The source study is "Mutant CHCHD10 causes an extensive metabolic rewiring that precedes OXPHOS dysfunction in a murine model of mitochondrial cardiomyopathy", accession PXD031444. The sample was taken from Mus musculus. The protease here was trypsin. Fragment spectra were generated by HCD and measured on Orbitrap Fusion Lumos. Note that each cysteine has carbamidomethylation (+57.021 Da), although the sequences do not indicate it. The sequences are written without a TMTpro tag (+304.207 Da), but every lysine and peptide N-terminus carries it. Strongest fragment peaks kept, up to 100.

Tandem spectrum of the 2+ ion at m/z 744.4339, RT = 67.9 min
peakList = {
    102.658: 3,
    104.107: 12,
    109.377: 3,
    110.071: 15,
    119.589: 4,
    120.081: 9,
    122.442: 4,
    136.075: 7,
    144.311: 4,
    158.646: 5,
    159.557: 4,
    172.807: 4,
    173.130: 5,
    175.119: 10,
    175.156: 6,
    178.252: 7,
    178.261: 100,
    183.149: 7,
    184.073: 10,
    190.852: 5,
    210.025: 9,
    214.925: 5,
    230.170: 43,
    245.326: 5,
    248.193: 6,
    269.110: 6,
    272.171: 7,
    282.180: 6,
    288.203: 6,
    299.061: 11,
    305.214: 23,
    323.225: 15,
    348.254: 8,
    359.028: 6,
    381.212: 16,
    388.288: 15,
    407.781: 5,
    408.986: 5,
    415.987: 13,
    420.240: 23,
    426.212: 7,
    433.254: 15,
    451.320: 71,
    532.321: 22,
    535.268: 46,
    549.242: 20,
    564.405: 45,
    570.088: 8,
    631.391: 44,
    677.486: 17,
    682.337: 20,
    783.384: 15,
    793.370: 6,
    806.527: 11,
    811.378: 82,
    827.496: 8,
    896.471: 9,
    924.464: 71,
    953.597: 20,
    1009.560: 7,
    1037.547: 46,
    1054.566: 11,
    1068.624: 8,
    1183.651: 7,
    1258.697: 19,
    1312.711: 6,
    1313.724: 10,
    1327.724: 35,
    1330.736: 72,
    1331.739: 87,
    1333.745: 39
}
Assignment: DDFEILK - 99%
Mods: only the fixed ones
Chemical formula: C56[13C]14H112N10[15N]4O20
Monoisotopic mass: 1486.8528 Da
Error: +0.3 ppm
Cleavages seen: 6 of 6
Observed mass: 1486.853 Da
Order not shown by the fragments: none
Peak assignments:
m/z 120.081: F immonium
m/z 305.214: cleaved tag
m/z 420.240: b1
m/z 451.320: y1
m/z 535.268: b2
m/z 564.405: y2
m/z 677.486: y3
m/z 682.337: b3
m/z 783.384: a4
m/z 793.370: b4-H2O
m/z 806.527: y4
m/z 811.378: b4
m/z 896.471: a5
m/z 924.464: b5
m/z 953.597: y5
m/z 1037.547: b6
m/z 1068.624: y6